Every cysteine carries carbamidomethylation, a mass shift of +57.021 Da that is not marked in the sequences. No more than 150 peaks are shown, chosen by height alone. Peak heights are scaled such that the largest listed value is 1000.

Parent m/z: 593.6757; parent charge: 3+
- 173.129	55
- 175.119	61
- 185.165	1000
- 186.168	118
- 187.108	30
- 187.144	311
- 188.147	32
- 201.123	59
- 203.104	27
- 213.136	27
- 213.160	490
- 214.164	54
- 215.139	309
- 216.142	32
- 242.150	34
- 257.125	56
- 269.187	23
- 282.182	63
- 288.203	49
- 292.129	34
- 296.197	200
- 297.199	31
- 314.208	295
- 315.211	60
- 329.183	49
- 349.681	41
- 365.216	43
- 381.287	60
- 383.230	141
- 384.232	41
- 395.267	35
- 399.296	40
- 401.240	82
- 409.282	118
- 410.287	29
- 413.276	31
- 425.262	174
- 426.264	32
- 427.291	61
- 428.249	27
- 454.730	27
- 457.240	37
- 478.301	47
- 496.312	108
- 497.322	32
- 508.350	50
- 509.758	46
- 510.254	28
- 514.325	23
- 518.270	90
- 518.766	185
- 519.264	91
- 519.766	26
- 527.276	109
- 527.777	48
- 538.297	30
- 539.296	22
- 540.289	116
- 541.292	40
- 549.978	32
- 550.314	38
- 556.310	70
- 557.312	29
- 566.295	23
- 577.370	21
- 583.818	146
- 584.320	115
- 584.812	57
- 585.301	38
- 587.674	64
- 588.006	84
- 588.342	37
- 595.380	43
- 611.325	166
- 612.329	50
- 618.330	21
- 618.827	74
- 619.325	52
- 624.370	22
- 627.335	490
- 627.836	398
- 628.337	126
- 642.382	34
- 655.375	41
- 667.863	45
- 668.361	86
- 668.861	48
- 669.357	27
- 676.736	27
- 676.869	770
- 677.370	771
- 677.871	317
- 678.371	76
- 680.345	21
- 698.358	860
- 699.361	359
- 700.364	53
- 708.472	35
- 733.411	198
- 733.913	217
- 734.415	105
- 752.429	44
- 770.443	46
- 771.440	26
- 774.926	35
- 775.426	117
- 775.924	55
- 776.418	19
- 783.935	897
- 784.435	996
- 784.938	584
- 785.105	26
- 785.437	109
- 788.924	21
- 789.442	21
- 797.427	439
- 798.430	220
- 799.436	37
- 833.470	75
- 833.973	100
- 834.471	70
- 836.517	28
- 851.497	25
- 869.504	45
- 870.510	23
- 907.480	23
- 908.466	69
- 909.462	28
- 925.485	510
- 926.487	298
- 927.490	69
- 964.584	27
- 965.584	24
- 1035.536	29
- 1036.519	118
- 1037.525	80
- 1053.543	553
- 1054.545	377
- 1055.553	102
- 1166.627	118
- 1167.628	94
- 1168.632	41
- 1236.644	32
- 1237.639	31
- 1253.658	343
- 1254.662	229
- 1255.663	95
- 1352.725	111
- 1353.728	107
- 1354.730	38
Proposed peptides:
- LVTIVSIQQVSADHLR, 99%
Modified residues: none | Chemical formula: C78H135N23O24 | Mass error: +0.1 ppm | Bonds covered: 15 of 15 | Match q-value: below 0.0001 | Source protein: tRNA-modifying protein YgfZ (ygfZ, A0A0D8FS33) | Location: 87-102 | Measured neutral mass: 1778.005 Da
Explained peaks: int(VT-CO) at 173.13, y1 at 175.12, a2 at 185.17, a2 iso1 at 186.17, int(VS) at 187.11, int(TI-CO) at 187.14, int(TI-CO) iso1 at 188.15, int(VT) at 201.12, y3^2 at 213.14, b2 at 213.16, b2 iso1 at 214.16, int(TI) at 215.14, int(TI) iso1 at 216.14, int(IQ) at 242.15, int(QQ) at 257.13, y2 at 288.20, b3-H2O at 296.20, b3-H2O iso1 at 297.20, b3 at 314.21, b3 iso1 at 315.21, int(SIQ) at 329.18, y6^2 at 349.68, a4 at 399.30, int(TIVS) at 401.24, b4-H2O at 409.28, b4-H2O iso1 at 410.29, int(VTIV) at 413.28, y3 at 425.26, y3 iso1 at 426.26, b4 at 427.29, int(VSIQ) at 428.25, y8-NH3^2 at 454.73, int(SIQQ) at 457.24, b5-H2O at 508.35, y9-H2O^2 at 518.27, y9-NH3^2 at 518.77, y9-NH3^2 iso1 at 519.26, y9-NH3^2 iso2 at 519.77, y9^2 at 527.28, y9^2 iso1 at 527.78, y4 at 540.29, y4 iso1 at 541.29, y10^2 at 583.82, y10^2 iso1 at 584.32, precursor-H2O^3 at 587.67, precursor-NH3^3 at 588.01, precursor-NH3^3 iso1 at 588.34, b6-H2O at 595.38, y5 at 611.33, y5 iso1 at 612.33, y11-H2O^2 at 618.33, y11-NH3^2 at 618.83, y11-NH3^2 iso1 at 619.33, y11^2 at 627.34, y11^2 iso1 at 627.84, y11^2 iso2 at 628.34, y12-H2O^2 at 667.86, y12-NH3^2 at 668.36, y12-NH3^2 iso1 at 668.86, y12-NH3^2 iso2 at 669.36, y12^2 at 676.87, y12^2 iso1 at 677.37, y12^2 iso2 at 677.87, y12^2 iso3 at 678.37, y6-H2O at 680.35, y6 at 698.36, y6 iso1 at 699.36, y6 iso2 at 700.36, b7-H2O at 708.47, y13^2 at 733.41, y13^2 iso1 at 733.91, y13^2 iso2 at 734.42, y14-H2O^2 at 774.93, y14-NH3^2 at 775.43, y14-NH3^2 iso1 at 775.92, y14^2 at 783.94, y14^2 iso1 at 784.44, y14^2 iso2 at 784.94, y14^2 iso3 at 785.44, y7 at 797.43, y7 iso1 at 798.43, y7 iso2 at 799.44, y15^2 at 833.47, y15^2 iso1 at 833.97, y15^2 iso2 at 834.47, b8-H2O at 836.52, y8-H2O at 907.48, y8-NH3 at 908.47, y8-NH3 iso1 at 909.46, y8 at 925.49, y8 iso1 at 926.49, y8 iso2 at 927.49, b9-H2O at 964.58, b9-H2O iso1 at 965.58, y9-H2O at 1035.54, y9-NH3 at 1036.52, y9-NH3 iso1 at 1037.53, y9 at 1053.54, y9 iso1 at 1054.55, y9 iso2 at 1055.55, y10 at 1166.63, y10 iso1 at 1167.63, y10 iso2 at 1168.63, y11-NH3 at 1236.64, y11-NH3 iso1 at 1237.64, y11 at 1253.66, y11 iso1 at 1254.66, y11 iso2 at 1255.66, y12 at 1352.73, y12 iso1 at 1353.73, y12 iso2 at 1354.73

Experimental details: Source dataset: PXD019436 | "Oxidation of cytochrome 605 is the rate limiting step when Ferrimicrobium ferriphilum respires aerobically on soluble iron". The sample analysed here came from Ferrimicrobium acidiphilum DSM 19497. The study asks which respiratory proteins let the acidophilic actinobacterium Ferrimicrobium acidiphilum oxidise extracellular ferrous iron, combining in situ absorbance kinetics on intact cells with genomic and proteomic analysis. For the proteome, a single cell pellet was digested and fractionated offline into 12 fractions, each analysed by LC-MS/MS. Conditions of this sample: strain: DSM 19497; material: cells. Proteins were cut into peptides with trypsin. Acquisition details: instrument Orbitrap Fusion, fragmentation HCD.